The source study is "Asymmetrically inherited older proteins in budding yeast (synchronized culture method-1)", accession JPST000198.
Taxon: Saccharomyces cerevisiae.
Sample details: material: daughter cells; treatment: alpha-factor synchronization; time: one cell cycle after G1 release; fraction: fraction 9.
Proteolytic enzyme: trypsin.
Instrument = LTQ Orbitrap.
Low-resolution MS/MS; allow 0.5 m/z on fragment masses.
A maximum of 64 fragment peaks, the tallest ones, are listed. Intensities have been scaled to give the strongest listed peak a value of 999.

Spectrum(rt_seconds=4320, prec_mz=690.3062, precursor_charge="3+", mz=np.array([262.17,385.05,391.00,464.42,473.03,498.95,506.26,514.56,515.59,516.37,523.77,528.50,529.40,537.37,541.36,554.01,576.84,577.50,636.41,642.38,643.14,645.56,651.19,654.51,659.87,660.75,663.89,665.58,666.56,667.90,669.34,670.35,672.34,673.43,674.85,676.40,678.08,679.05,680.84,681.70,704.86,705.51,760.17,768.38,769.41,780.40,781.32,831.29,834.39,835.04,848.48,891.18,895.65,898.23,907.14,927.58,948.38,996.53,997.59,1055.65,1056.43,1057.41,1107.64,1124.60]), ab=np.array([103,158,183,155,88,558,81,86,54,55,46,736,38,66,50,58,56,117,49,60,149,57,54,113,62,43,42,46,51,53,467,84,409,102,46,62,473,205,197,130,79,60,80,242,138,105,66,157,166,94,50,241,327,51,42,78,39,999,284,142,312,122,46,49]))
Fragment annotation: 996.53 is y8, 528.50 is b8-H2O++, 498.95 is y8++, 669.34 is y5, 895.65 is b14-H2O++, 997.59 is y8 iso1, 768.38 is y6, 891.18 is y14++, 391.00 is y3 or b6-H2O++, 834.39 is y13++, 385.05 is y6++ or b3-NH3, 769.41 is y6 iso1, 780.40 is b6-H2O, 262.17 is y2, 670.35 is y5 iso1, 506.26 is y4, 704.86 is y11++, 537.37 is b8++, 636.41 is y10++, 1124.60 is y9
Shortlist:
1. QC[Carbamidomethyl]IMQHFQPMVYDESR (99%)
Modified residues: carbamidomethylation on C2
Molecular formula: C88H133N25O27S3
Calculated mass: 2067.8965 Da
Bonds covered: 10 of 15
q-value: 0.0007
Observed mass: 2067.897 Da